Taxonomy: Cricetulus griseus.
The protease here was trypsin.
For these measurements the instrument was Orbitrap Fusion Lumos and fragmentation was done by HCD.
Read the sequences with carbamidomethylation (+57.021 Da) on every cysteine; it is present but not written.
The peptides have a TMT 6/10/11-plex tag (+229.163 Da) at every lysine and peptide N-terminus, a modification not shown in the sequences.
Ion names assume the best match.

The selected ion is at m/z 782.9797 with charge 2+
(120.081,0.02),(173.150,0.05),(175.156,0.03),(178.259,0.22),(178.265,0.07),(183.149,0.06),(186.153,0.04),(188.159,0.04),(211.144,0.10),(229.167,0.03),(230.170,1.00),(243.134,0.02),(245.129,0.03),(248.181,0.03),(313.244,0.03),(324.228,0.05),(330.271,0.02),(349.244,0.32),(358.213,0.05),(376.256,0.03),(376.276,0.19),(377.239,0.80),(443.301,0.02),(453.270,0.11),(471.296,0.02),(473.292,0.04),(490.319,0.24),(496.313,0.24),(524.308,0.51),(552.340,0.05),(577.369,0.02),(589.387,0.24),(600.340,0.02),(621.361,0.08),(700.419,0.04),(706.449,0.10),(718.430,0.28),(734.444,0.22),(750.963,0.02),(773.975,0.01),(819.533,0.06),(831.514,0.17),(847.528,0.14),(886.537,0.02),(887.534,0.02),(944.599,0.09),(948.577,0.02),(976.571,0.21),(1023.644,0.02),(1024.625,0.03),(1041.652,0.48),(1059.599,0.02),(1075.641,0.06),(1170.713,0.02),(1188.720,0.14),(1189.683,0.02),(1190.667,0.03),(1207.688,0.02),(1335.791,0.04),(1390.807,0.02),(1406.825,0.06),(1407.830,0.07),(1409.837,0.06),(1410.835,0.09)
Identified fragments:
ion	m/z
y1 +K	376.276
y2 +N	490.319
y3 +V	589.387
y4 +E	718.430
y5 +I	831.514
y6 +L	944.599
y7 +P	1041.652
y8 +F	1188.720
b1 +F	377.239
b2 +F	524.308
b3 +P	621.361
b4 +L	734.444
b5 +I	847.528
b6 +E	976.571
b7 +V	1075.641
b8 +N	1189.683
y2-NH3	473.292
y4-H2O	700.419
y7-H2O	1023.644
y7-NH3	1024.625
y8-H2O	1170.713
a1	349.244
a2	496.313
a4	706.449
a5	819.533
a6	948.577
parent-H2O++	773.975
internal PL-CO	183.149
internal PL	211.144
internal IE	243.134
internal FP	245.129
internal PLI	324.228
internal FPL	358.213
internal PLIE	453.270
internal FPLI	471.296
internal PLIEV	552.340
immonium F	120.081
cleaved tag	230.170
First choice: FFPLIEVNK (prob. 0.99)
PTMs: only the fixed ones; Elemental formula: C71[13C]8H123N13[15N]2O17; Theoretical neutral mass: 1563.9430 Da; Error: +1.2 ppm; Share of listed intensity explained: 85%; Cleavages seen: 8 of 8; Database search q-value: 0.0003; Order not fixed by the main ion series: none